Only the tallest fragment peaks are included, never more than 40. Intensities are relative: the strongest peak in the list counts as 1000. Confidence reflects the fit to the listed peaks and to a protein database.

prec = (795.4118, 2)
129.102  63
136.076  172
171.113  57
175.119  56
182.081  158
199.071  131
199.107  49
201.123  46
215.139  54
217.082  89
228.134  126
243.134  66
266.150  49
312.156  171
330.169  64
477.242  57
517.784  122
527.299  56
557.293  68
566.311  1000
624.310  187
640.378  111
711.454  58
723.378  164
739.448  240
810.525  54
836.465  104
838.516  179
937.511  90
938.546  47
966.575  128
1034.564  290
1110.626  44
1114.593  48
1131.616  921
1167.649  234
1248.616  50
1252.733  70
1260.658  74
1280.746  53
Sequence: ESLEPPTLVFTNSR
Probability: 0.99
Could also be: none
Theoretical neutral mass: 1588.8097 Da
Precursor error: -0.4 ppm
Backbone bonds with an ion: 10 of 13
Order not shown by the fragments: E1-S2, T11-S13
Assignments:
175.119,y1 +R
477.242,y4 +TNS
624.310,y5 +F
723.378,y6 +V
836.465,y7 +L
937.511,y8 +T
1034.564,y9 +P
517.784,y9(2+)
1131.616,y10 +P
566.311,y10(2+)
1260.658,y11 +E
217.082,b2 +ES
330.169,b3 +L
1114.593,y10-17
199.071,b2-18
312.156,b3-18
171.113,PT-28 internal
199.107,PT internal
201.123,SL internal
215.139,TL internal
243.134,LE internal

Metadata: Sample details: organism: Metallosphaera javensis; material: whole cells; treatment: none (host monoculture). enzyme=trypsin. Mass spectrometer Orbitrap Exploris 480, fragmentation HCD.